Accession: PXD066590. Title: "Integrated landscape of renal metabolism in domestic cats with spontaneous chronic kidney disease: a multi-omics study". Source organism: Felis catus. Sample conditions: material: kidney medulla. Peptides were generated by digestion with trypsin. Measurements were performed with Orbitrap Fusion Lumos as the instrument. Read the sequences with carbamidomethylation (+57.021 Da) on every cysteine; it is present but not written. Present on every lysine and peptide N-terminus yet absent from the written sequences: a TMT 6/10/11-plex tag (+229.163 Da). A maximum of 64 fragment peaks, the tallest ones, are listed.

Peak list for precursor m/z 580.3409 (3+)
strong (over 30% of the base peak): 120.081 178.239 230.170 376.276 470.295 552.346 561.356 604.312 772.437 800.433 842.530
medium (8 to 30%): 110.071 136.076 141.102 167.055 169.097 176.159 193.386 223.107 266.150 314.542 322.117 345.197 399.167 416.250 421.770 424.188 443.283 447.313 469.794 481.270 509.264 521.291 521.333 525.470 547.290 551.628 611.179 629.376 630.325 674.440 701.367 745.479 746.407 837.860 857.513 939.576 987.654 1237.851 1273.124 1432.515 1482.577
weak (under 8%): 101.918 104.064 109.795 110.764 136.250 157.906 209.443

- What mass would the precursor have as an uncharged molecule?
  1738.001 Da, which is the difference m/z − 1.00728 multiplied by 3.

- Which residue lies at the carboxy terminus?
  Lysine [K].

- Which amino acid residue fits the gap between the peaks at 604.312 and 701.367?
  With a residue mass of 97.053, proline (P) matches the gap of 97.055.

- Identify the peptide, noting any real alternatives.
  WMGPVPPAINAK (99%)

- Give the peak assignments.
  internal-PA-CO at 141.102; internal-PA at 169.097; whole tag at 230.170; internal-PPA at 266.150; y1 at 376.276; b1 at 416.250; y6²⁺ at 421.770; y2 at 447.313; y7²⁺ at 470.295; b2 at 547.290; y3 at 561.356; b3 at 604.312; y4 at 674.440; b4 at 701.367; y5 at 745.479; a5 at 772.437; b5 at 800.433; y6 at 842.530; y7 at 939.576

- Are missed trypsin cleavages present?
  There are none.